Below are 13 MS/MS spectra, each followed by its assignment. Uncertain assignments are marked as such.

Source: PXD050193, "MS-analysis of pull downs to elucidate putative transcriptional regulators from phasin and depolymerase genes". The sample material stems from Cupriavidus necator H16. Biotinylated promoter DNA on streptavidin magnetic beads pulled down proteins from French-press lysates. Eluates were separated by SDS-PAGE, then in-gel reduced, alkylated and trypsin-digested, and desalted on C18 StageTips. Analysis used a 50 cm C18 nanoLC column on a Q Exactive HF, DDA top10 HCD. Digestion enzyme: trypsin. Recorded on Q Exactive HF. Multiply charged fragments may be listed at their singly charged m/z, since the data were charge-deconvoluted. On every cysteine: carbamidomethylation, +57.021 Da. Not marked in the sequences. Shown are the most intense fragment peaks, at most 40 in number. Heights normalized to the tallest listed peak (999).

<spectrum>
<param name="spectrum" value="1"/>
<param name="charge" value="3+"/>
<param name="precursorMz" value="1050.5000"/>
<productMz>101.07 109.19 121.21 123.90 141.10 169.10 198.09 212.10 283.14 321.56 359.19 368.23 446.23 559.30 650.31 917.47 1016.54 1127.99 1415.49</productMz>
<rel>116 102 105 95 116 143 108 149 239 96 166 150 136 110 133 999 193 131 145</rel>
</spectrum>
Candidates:
* NPDNYFAEVEQVAM[+15.9949]NPANIVPGIGFSPDK (60%)
* none of these (40%)
Ions assigned:
immonium Q	101.07
int. PA-CO	141.10
int. PA	169.10
b2+	212.10
int. NPA	283.14
y3+	359.19
y4+	446.23
y6+	650.31
y9+	917.47
y10+	1016.54

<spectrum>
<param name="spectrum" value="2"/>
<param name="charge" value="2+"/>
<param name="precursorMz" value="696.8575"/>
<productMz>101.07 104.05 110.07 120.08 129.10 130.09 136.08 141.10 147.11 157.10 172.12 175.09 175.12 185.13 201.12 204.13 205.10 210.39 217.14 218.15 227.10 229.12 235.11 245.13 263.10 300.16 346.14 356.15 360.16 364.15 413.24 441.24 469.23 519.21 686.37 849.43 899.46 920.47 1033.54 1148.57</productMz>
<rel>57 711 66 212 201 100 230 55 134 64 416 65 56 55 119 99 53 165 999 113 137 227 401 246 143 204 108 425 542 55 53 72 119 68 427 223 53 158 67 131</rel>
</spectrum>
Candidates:
* MLDLAYPEEIAK (99%)
Formula: C63H101N13O20S
Error: -0.1 ppm
Share of listed intensity explained: 78%
Backbone bonds with an ion: 7 of 11
Source protein: DNA-directed RNA polymerase subunit beta (rpoB, Q0K606)
Ions assigned:
immonium M	104.05
y1-H2O+	129.10
y1-NH3+	130.09
immonium Y	136.08
y1+	147.11
int. LA	185.13
y2-NH3+	201.12
a2+	217.14
y2+	218.15
int. PE	227.10
int. LD	229.12
int. AY	235.11
b2+	245.13
int. DLA	300.16
int. PEE	356.15
b3+	360.16
int. LDLA	413.24
int. PEEI	469.23
int. YPEE	519.21
y6+	686.37
y7+	849.43
y8+	920.47
y9+	1033.54
y10+	1148.57

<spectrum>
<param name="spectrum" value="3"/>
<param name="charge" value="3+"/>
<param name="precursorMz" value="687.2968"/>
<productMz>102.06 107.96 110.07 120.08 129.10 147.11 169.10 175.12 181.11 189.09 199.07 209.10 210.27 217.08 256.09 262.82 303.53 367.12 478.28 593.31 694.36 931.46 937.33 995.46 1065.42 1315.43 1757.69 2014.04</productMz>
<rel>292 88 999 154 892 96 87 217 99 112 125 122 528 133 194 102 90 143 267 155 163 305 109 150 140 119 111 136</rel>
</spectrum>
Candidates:
* [-17.0265]-QGSEGDAHGDKPGM[+15.9949]TDFVGR (90%)
Formula: C84H126N26O33S
Error: -0.8 ppm
Share of listed intensity explained: 63%
Backbone bonds with an ion: 7 of 19
Source protein: Acyl-CoA-binding protein (H16_A2119, Q0K9V3)
Ions assigned:
immonium E	102.06
immonium H	110.07
immonium F	120.08
y1+	175.12
int. AH-CO	181.11
int. SE-CO	189.09
int. SE-H2O	199.07
int. AH	209.10
int. SE	217.08
b3+	256.09
b4-H2O+	367.12
y4+	478.28
y5+	593.31
y6+	694.36
y9-CH4SO+	931.46
b10+	937.33
y9+	995.46
b11+	1065.42

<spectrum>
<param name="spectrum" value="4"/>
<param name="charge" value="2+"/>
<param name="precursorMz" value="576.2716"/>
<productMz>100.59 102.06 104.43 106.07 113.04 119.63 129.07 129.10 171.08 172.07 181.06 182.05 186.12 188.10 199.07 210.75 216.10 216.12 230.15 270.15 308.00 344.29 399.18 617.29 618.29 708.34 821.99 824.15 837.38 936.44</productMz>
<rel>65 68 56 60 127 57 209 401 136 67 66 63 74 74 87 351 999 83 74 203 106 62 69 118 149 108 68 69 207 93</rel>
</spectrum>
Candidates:
* TNVEMSNTQK (90%)
Formula: C45H78N14O19S
Error: -0.2 ppm
Share of listed intensity explained: 47%
Backbone bonds with an ion: 3 of 9
Source protein: Peptide chain release factor 2 (prfB, A0AAE5ZBJ8)
Ions assigned:
immonium E	102.06
y1-H2O+	129.10
a2+	188.10
b2-NH3+	199.07
b2+	216.10
y6+	708.34
y7+	837.38
y8+	936.44

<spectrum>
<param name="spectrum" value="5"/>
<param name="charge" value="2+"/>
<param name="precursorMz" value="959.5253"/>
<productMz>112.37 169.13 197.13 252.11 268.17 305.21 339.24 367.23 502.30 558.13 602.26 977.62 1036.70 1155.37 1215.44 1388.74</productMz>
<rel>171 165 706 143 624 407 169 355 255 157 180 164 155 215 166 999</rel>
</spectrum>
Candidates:
* VPVAYPLAVAGFAGTELSR (60%)
* none of these (40%)
Ions assigned:
a2+	169.13
b2+	197.13
int. PVA	268.17
a4+	339.24
b4+	367.23
y14+	1388.74

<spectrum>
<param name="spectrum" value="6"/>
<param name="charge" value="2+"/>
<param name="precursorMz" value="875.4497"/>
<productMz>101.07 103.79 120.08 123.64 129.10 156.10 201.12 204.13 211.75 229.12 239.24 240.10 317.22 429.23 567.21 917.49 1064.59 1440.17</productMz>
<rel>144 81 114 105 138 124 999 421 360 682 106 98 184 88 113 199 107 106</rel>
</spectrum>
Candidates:
* DILSEQFGETAELLGK (90%)
Formula: C77H124N18O28
Error: +0.9 ppm
Share of listed intensity explained: 71%
Backbone bonds with an ion: 5 of 15
Source protein: Transcriptional accessory protein (tex, Q0KBQ7)
Ions assigned:
immonium Q	101.07
immonium F	120.08
y1-H2O+	129.10
a2+	201.12
y2+	204.13
b2+	229.12
y3+	317.22
b4+	429.23
y9+	917.49

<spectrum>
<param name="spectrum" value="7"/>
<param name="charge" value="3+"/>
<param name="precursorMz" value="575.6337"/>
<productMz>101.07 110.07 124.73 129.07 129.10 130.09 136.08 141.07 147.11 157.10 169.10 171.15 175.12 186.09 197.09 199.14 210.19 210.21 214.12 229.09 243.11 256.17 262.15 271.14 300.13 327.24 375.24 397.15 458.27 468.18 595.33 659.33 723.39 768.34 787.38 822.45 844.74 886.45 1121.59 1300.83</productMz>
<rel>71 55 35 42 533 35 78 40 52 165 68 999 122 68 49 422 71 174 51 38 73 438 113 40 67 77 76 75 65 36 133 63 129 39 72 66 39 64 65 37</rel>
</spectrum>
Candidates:
* VVGVGGAGGNAVQHM[+15.9949]ISR (90%)
Formula: C71H121N25O23S
Error: +0.3 ppm
Share of listed intensity explained: 80%
Backbone bonds with an ion: 8 of 17
Source protein: Cell division protein FtsZ (ftsZ, Q0K6M9)
Ions assigned:
immonium Q	101.07
immonium H	110.07
int. GA	129.07
int. VG-CO	129.10
int. VG	157.10
a2+	171.15
y1+	175.12
int. NA	186.09
b2+	199.14
int. GVG	214.12
int. GGN	229.09
int. GNA	243.11
b3+	256.17
y2+	262.15
int. GVGG	271.14
int. AGGN	300.13
y3+	375.24
y4-CH4SO+	458.27
y5-CH4SO+	595.33
y5+	659.33
y6-CH4SO+	723.39
y6+	787.38
y7+	886.45
y11-CH4SO+	1121.59

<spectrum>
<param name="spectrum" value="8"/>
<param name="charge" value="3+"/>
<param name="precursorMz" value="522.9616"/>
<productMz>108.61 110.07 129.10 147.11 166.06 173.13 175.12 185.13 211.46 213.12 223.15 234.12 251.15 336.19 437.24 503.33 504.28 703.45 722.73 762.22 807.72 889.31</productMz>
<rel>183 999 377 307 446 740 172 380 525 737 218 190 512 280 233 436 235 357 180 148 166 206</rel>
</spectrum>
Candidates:
* LHNRDEVTVSLRK (90%)
Formula: C66H115N23O21
Error: -0.5 ppm
Share of listed intensity explained: 43%
Backbone bonds with an ion: 4 of 12
Source protein: DNA-directed RNA polymerase subunit alpha (rpoA, Q0K645)
Ions assigned:
immonium H	110.07
y1-H2O+	129.10
y1+	147.11
a2+	223.15
b2+	251.15
y4+	503.33
b4-NH3+	504.28
y6+	703.45

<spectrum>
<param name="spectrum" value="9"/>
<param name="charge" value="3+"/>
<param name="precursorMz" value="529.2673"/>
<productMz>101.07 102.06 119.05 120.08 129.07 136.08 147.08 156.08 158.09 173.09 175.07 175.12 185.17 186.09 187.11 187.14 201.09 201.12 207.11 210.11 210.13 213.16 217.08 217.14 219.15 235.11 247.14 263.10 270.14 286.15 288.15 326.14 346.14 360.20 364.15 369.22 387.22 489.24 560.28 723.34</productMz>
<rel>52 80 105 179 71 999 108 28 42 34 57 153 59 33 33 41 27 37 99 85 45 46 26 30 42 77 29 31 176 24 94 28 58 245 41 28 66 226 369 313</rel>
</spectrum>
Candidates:
* SSLVFDTLYAEGQR (99%)
Formula: C70H108N18O24
Error: +1.1 ppm
Share of listed intensity explained: 89%
Backbone bonds with an ion: 8 of 13
Source protein: UvrABC system protein A (uvrA2, Q0K0W6)
Ions assigned:
immonium Q	101.07
immonium E	102.06
immonium F	120.08
immonium Y	136.08
a2+	147.08
y1-NH3+	158.09
int. AE-CO	173.09
b2+	175.07
y1+	175.12
int. LV-CO	185.17
int. GQ	186.09
int. AE	201.09
int. SL	201.12
int. YA-CO	207.11
int. LV	213.16
int. DT	217.08
int. VF-CO	219.15
int. YA	235.11
int. VF	247.14
int. FD	263.10
b3-H2O+	270.14
y2-NH3+	286.15
b3+	288.15
int. FDT-H2O	346.14
y3+	360.20
int. FDT	364.15
b4-H2O+	369.22
b4+	387.22
y4+	489.24
y5+	560.28
y6+	723.34

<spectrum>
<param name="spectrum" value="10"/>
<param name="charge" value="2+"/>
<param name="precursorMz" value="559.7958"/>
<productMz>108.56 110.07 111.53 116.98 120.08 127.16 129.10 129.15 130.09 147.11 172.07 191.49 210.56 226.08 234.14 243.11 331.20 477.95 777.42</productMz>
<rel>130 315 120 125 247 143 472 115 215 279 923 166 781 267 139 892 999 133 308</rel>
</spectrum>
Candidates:
* NGAVVAFEPSK (99%)
Formula: C50H79N13O16
Error: +0.2 ppm
Share of listed intensity explained: 70%
Backbone bonds with an ion: 6 of 10
Source protein: Ribonucleoside-diphosphate reductase (nrdA, Q0K6R1)
Ions assigned:
immonium F	120.08
y1-H2O+	129.10
y1-NH3+	130.09
y1+	147.11
b2+	172.07
b3-NH3+	226.08
y2+	234.14
b3+	243.11
y3+	331.20
y7+	777.42

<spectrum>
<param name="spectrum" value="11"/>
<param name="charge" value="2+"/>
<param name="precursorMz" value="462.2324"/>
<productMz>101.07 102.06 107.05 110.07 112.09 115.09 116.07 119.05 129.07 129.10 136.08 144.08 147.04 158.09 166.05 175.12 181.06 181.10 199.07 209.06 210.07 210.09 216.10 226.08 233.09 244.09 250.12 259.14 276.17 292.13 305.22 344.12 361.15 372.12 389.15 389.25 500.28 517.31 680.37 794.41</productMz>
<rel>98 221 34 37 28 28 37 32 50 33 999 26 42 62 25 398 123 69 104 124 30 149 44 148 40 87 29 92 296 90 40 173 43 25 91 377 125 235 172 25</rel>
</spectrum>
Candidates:
* ENYQITR (99%)
Formula: C39H62N12O14
Error: -0.6 ppm
Share of listed intensity explained: 74%
Backbone bonds with an ion: 6 of 6
Source protein: DUF3106 domain-containing protein (H16_A1032, Q0KCU7)
Ions assigned:
immonium Q	101.07
a1+	102.06
immonium R-NH3	112.09
immonium Y	136.08
y1-NH3+	158.09
y1+	175.12
a2+	216.10
b2-H2O+	226.08
b2+	244.09
y2-NH3+	259.14
y2+	276.17
int. YQ	292.13
b3-H2O+	389.15
y3+	389.25
y4-NH3+	500.28
y4+	517.31
y5+	680.37
y6+	794.41

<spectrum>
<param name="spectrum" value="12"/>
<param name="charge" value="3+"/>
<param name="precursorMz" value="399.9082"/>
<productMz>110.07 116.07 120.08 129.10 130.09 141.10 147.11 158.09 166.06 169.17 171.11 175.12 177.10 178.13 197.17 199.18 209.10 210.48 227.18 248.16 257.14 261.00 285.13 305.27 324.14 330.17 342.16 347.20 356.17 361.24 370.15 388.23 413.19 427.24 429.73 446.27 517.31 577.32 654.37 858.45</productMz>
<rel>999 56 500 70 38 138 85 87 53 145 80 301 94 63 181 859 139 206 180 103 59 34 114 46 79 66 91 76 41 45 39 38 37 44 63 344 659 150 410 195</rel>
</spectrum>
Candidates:
* LLIGFHAVTAR (99%)
Formula: C56H92N16O13
Error: -0.2 ppm
Share of listed intensity explained: 75%
Backbone bonds with an ion: 7 of 10
Source protein: 23S rRNA (guanosine-2'-O-)-methyltransferase RlmB (spoU, Q0K977)
Ions assigned:
immonium H	110.07
immonium F	120.08
y1-NH3+	158.09
int. IG	171.11
y1+	175.12
a2+	199.18
int. HA	209.10
b2+	227.18
int. FH-CO	257.14
int. FH	285.13
int. GFH	342.16
y3+	347.20
int. FHA	356.17
int. GFHA	413.19
y8++	429.73
y4+	446.27
y5+	517.31
y6+	654.37
y8+	858.45

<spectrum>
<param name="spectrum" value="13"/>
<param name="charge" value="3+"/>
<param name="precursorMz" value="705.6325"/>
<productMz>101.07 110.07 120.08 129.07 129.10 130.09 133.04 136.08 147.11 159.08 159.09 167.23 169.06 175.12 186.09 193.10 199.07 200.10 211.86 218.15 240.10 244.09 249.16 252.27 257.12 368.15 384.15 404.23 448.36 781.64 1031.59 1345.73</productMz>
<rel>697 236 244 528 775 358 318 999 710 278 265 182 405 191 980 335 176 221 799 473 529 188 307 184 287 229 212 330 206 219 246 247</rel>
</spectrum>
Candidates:
* GQSQQQQASDDGACYSWAK (60%)
* none of these (40%)
Ions assigned:
immonium Q	101.07
y1-H2O+	129.10
y1-NH3+	130.09
immonium C(cam)	133.04
immonium Y	136.08
y1+	147.11
immonium W	159.09
b2-NH3+	169.06
b2+	186.09
y2+	218.15
int. DGA	244.09
b4-NH3+	384.15
y3+	404.23